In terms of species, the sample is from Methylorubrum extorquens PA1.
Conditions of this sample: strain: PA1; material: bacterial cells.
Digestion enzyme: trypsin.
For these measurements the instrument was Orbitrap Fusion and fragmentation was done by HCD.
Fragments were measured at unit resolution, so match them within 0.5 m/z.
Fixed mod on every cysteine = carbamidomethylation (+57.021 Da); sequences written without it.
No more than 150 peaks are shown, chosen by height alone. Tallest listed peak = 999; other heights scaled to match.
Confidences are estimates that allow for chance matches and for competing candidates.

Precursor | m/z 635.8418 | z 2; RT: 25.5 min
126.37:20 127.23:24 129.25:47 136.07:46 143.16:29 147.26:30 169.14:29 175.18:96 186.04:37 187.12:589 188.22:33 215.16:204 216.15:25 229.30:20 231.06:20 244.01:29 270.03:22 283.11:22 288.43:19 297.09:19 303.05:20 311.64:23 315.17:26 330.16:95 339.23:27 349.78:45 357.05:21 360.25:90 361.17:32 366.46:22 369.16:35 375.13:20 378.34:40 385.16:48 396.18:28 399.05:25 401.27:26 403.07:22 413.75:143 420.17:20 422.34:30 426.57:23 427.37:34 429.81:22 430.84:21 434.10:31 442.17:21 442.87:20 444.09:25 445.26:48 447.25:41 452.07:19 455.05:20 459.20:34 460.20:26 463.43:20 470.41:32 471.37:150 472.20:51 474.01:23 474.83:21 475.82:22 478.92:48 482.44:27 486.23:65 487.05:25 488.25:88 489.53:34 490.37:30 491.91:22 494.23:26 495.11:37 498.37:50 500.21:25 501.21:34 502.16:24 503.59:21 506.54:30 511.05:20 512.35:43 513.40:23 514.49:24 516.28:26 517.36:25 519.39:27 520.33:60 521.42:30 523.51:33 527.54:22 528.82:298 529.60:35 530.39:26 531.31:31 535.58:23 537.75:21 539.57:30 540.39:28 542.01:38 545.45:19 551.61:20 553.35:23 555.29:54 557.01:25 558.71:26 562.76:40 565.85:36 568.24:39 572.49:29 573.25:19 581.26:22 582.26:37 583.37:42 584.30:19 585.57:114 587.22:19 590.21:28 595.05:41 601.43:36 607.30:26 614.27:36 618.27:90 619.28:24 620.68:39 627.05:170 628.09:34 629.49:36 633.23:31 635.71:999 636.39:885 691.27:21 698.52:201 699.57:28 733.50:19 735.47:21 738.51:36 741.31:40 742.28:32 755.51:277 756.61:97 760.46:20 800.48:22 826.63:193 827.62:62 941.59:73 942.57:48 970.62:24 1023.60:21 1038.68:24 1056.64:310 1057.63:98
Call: TLDDAGPLQGKR - very strong
Formula: C53H91N17O19 | Monoisotopic mass: 1269.6677 Da | Error: +1.0 ppm | Backbone bonds with an ion: 9 of 11 | From protein: Phosphoglycerate kinase (pgk, A9W5A7) | Residues: 6-17 | Neutral mass: 1269.669 Da | Residues whose order the peaks leave open: L8-Q9, G10-K11
Assignments:
187.12  a2
1056.64  y10
528.82  y10++
755.51  y7
215.16  b2
698.52  y6
826.63  y8
627.05  precursor-H2O++
471.37  y9++ or y4-NH3
413.75  y8++
585.57  y11++
1057.63  y10 isotope
756.61  y7 isotope
175.18  y1
330.16  b3
360.25  y3
488.25  y4 or a5
941.59  y9
827.62  y8 isotope
555.29  b6-H2O
498.37  b5-H2O
445.26  b4
942.57  y9 isotope
738.51  y7-NH3
601.43  y5
361.17  y3 isotope
699.57  y6 isotope
516.28  b5